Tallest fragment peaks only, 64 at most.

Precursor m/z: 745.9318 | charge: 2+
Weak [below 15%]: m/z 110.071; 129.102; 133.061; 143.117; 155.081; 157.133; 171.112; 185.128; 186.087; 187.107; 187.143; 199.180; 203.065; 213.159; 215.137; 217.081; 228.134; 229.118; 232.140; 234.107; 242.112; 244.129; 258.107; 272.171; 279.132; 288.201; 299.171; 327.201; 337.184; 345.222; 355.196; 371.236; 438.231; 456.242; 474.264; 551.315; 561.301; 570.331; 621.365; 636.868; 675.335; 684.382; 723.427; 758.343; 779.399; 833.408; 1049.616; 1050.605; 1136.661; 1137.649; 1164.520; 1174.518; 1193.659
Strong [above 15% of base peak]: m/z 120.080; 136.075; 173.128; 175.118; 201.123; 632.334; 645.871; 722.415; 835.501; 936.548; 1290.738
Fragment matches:
645.871	y12^2
173.128	a2
136.075	imm. Y
936.548	y8
1290.738	y12
722.415	y6
201.123	b2
175.118	y1
835.501	y7
242.112	int PGS
636.868	y12-H2O^2
155.081	int PG
1136.661	y10
456.242	int PGSLT
143.117	int LG-CO
355.196	b4
327.201	a4
345.222	y3
215.137	int LT
171.112	int LG
621.365	y5
187.143	int LT-CO
232.140	y2
337.184	b4-H2O
Candidate peptides: {"TVPGSLTITYILGR": "99%"}
Molecular formula: C68H115N17O20
Calculated mass: 1489.8504 Da
Cleavages seen: 9 of 13
Precursor neutral mass: 1489.849 Da

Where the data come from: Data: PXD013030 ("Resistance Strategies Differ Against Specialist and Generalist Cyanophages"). enzyme=trypsin. MS instrument: Q Exactive | fragmentation: HCD.